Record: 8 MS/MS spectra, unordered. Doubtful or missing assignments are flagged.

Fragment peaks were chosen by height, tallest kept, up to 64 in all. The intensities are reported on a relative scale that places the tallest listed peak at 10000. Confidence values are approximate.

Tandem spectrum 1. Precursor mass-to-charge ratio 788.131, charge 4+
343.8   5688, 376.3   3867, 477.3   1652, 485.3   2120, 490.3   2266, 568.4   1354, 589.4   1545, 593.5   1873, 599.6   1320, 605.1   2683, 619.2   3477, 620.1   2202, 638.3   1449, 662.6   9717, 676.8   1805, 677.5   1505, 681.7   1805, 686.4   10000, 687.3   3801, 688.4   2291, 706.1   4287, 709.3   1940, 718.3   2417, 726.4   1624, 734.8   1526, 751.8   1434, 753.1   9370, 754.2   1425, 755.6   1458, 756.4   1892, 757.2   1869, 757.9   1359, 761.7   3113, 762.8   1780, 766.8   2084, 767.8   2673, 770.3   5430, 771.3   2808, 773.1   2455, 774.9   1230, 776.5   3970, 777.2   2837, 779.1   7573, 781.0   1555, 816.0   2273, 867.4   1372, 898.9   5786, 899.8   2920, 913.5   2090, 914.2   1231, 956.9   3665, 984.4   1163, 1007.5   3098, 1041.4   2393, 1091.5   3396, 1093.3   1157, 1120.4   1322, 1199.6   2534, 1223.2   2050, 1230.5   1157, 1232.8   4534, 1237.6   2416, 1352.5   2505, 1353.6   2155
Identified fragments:
376.3 y1
490.3 y2
589.4 y3
686.4 y4
343.8 y4^2
662.6 y11^2
706.1 y12^2
898.9 y15^2
956.9 y16^2
984.4 b7
1041.4 b8
1237.6 b10
1352.5 b11
913.5 b15^2
1120.4 b9-18
781.0 b13-18^2
1223.2 b22-18^2
709.3 a5
687.3 y4+i
1353.6 b11+i
Likeliest peptide: (tmt)-EAYSGC(cam)SGPVDPEC(cam)SPPPSTSAPVNK(tmt) at M+1
P(correct): 90%
Lower-ranked matches: none
Formula: C128[13C]8H212N32[15N]2O47S2
Calculated mass: 3147.4895 Da
Intensity explained: 39%
Protein's organism: Mus musculus

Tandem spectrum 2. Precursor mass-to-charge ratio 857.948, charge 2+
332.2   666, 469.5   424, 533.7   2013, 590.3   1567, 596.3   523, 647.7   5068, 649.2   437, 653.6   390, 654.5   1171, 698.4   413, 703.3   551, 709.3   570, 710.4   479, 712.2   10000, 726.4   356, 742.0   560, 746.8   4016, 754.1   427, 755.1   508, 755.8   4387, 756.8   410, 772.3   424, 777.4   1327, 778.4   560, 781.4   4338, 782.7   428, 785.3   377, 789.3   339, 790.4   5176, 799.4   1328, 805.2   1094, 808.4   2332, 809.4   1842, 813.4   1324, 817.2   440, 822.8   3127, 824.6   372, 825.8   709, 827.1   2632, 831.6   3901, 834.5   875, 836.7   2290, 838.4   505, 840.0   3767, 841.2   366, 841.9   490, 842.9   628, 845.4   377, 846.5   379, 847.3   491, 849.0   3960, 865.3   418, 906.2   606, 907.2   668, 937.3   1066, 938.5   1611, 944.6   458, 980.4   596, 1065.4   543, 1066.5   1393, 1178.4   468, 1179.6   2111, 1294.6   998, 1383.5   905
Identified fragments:
649.2 y6
907.2 y8
596.3 b3
709.3 b4
808.4 b5
937.3 b6
1066.5 b7
533.7 b7^2
1179.6 b8
590.3 b8^2
1294.6 b9
647.7 b9^2
712.2 b10^2
755.8 b11^2
799.4 b12^2
790.4 b5-18
849.0 p-18^2
Likeliest peptide: (tmt)-HTQLVEQ(deam)LDESSV
P(correct): 45%
Lower-ranked matches: (tmt)-HTQ(deam)LVEQLDESSV [30%]; (tmt)-HTQLVEQLDESSV at M+1 [10%]
Either deamidation, or the instrument picked a heavier isotope.
Protein's organism: Mus musculus

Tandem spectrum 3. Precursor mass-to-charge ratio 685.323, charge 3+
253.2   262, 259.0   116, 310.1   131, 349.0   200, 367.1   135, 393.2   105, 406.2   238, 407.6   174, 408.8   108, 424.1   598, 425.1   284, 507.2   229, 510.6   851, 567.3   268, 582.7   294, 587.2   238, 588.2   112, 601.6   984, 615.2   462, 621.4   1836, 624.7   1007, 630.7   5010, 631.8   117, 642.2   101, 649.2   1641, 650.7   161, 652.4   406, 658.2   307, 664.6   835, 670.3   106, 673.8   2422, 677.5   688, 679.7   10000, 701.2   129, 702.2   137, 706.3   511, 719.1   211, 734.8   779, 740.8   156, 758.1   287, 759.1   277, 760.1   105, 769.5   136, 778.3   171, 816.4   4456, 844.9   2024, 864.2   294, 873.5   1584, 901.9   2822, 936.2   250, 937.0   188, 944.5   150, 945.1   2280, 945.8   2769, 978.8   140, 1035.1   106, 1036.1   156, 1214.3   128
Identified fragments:
253.2 y2
424.1 y5
587.2 y6
510.6 b7^2
567.3 b9^2
649.2 b10^2
677.5 b11^2
816.4 b14^2
844.9 b15^2
901.9 b17^2
945.1 b18^2
406.2 y5-18
936.2 b18-18^2
679.7 p-18^3
588.2 y6+i
Likeliest peptide: (tmt)-SNSGPYR(me2)GGYGGGYGGGSF
P(correct): 85%
Lower-ranked matches: none
Formula: C88[13C]4H129N24[15N]O29
Calculated mass: 2052.9493 Da
Intensity explained: 53%
Protein's organism: Mus musculus

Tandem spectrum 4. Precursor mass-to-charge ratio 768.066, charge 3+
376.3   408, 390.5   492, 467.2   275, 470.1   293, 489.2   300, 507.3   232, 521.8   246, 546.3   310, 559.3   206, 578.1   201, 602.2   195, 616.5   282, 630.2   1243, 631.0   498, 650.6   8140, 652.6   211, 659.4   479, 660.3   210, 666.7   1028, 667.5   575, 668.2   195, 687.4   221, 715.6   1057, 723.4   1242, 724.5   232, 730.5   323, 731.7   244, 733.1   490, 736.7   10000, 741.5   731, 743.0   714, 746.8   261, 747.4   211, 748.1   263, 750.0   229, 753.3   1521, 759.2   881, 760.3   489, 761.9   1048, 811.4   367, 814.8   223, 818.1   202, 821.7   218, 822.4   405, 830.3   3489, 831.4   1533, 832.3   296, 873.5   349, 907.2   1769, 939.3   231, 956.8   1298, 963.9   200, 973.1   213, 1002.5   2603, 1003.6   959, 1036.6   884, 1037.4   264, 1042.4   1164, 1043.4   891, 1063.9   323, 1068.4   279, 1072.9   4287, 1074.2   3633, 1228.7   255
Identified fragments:
376.3 y1
507.3 y2
830.3 y4
1042.4 y6
650.6 y8^2
907.2 y13^2
956.8 y14^2
546.3 b3
659.4 b4
873.5 b6
1002.5 b7
630.2 b9^2
736.7 b11^2
818.1 b12^2
761.9 p-18^3
660.3 b4+i
831.4 y4+i
1003.6 b7+i
1043.4 y6+i
Likeliest peptide: (tmt)-C(cam)VGITIETRPDYC(cam)MK(tmt) at M+1
P(correct): 99%
Lower-ranked matches: none
Formula: C93[13C]8H167N23[15N]2O29S3
Calculated mass: 2300.1733 Da
Intensity explained: 58%
Protein's organism: Mus musculus

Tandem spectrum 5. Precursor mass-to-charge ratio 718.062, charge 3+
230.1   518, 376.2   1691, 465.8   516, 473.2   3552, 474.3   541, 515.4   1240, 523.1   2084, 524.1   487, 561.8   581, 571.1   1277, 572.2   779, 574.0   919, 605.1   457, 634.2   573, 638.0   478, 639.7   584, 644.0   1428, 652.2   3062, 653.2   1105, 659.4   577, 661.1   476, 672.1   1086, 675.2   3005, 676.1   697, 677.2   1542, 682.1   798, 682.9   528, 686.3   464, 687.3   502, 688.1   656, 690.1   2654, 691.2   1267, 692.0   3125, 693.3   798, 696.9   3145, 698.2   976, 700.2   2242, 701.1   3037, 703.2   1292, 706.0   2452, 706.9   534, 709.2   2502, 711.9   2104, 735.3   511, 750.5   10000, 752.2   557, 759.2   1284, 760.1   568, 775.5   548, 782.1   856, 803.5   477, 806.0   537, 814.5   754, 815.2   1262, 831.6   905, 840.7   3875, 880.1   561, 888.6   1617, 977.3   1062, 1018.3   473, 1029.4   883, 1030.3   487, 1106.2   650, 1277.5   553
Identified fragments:
376.2 y1
523.1 y2
652.2 y3
561.8 y7^2
639.7 y9^2
465.8 b7^2
1029.4 b8
515.4 b8^2
644.0 b10^2
701.1 b11^2
750.5 b12^2
815.2 b13^2
888.6 b14^2
634.2 y3-18
977.3 y6-17
687.3 y10-18^2
692.0 b11-18^2
806.0 b13-18^2
711.9 p-18^3
524.1 y2+i
653.2 y3+i
1030.3 b8+i
Likeliest peptide: (tmt)-SLSENLGVQENVEFK(tmt) at M+1
P(correct): 90%
Lower-ranked matches: none
Formula: C89[13C]8H157N21[15N]2O31
Calculated mass: 2150.1625 Da
Intensity explained: 44%
Protein's organism: Mus musculus

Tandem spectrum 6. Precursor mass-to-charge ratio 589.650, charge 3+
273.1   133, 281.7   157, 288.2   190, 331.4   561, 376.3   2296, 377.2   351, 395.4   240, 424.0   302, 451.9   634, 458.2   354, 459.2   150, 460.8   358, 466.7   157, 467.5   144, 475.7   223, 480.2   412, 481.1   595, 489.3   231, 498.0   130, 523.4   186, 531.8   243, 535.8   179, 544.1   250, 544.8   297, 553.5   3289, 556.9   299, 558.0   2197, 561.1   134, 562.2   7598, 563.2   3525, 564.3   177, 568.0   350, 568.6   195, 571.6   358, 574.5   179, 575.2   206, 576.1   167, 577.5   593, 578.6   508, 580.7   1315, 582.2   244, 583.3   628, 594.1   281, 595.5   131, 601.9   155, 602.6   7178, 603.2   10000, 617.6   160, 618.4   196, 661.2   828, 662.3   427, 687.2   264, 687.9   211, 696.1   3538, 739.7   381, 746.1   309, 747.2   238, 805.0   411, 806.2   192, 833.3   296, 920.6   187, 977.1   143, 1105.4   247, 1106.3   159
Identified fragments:
376.3 y1
562.2 y2
661.2 y3
458.2 b2
746.1 b4
833.3 b5
460.8 b6^2
489.3 b7^2
1105.4 b8
553.5 b8^2
603.2 b9^2
696.1 b10^2
480.2 b7-18^2
377.2 y1+i
459.2 b2+i
563.2 y2+i
662.3 y3+i
1106.3 b8+i
Likeliest peptide: (tmt)-EVC(cam)QSSGQVWK(tmt) at M+1
P(correct): 99%
Lower-ranked matches: none
Formula: C71[13C]8H126N18[15N]2O23S
Calculated mass: 1764.9234 Da
Intensity explained: 61%
Protein's organism: Mus musculus

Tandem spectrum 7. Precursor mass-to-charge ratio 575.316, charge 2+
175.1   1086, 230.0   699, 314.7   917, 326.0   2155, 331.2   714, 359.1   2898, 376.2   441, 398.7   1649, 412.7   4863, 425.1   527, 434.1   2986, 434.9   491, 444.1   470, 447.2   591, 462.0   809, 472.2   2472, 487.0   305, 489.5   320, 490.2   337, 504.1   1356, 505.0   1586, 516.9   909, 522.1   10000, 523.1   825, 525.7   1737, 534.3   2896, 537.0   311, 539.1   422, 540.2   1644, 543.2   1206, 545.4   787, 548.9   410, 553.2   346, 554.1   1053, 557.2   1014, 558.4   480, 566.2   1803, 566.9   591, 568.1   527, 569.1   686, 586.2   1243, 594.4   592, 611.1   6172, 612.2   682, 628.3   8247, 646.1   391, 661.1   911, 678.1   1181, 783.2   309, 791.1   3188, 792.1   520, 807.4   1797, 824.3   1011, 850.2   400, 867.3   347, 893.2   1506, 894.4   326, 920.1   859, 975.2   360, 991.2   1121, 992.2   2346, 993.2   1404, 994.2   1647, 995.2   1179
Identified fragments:
175.1 y1
326.0 y2
425.1 y3
522.1 y4
678.1 y5
359.1 b1
472.2 b2
628.3 b3
412.7 b5^2
504.1 y4-18
611.1 b3-17
807.4 b5-17
331.2 a1
444.1 a2
566.2 p-18^2
523.1 y4+i
612.2 b3-17+i
Likeliest peptide: (tmt)-EIRPVC(triox)R
P(correct): 90%
Lower-ranked matches: none
Formula: C44[13C]4H85N14[15N]O15S
Calculated mass: 1148.6175 Da
Intensity explained: 51%

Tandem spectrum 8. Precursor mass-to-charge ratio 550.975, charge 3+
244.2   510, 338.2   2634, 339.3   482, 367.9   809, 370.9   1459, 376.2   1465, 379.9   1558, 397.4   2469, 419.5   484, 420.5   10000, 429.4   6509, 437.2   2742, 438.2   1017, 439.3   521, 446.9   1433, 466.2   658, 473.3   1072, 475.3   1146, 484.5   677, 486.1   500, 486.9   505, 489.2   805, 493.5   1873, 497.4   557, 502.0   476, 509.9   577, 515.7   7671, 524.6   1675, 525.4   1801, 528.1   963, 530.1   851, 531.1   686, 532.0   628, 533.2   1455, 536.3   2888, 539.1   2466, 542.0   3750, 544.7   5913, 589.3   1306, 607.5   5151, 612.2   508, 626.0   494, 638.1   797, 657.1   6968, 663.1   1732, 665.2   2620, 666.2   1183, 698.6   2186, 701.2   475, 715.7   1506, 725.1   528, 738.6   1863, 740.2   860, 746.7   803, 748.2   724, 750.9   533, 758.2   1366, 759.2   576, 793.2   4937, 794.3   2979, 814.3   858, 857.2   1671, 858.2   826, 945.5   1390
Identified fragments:
338.2 y2
437.2 y3
665.2 y5
793.2 y6
397.4 y6^2
446.9 y7^2
497.4 y8^2
528.1 b3
758.2 b5
857.2 b6
429.4 b6^2
493.5 b7^2
607.5 b9^2
738.6 b11^2
740.2 b5-18
657.1 b4 or b10^2
544.7 p-18^3
438.2 y3+i
666.2 y5+i
759.2 b5+i
794.3 y6+i
858.2 b6+i
Likeliest peptide: (tmt)-IGQETVQDIVYR at M+1
P(correct): 99%
Lower-ranked matches: none
Formula: C70[13C]4H121N18[15N]O23
Calculated mass: 1648.8987 Da
Intensity explained: 48%
Protein's organism: Mus musculus

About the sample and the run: The sample originates from Mus musculus. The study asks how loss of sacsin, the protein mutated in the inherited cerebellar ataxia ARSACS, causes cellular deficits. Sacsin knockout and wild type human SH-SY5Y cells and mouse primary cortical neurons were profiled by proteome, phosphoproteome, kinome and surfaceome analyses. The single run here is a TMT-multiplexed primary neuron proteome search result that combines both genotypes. Proteins were cut into peptides with trypsin. Fragmentation mode: CID. Fragment m/z values are accurate only to about 0.5.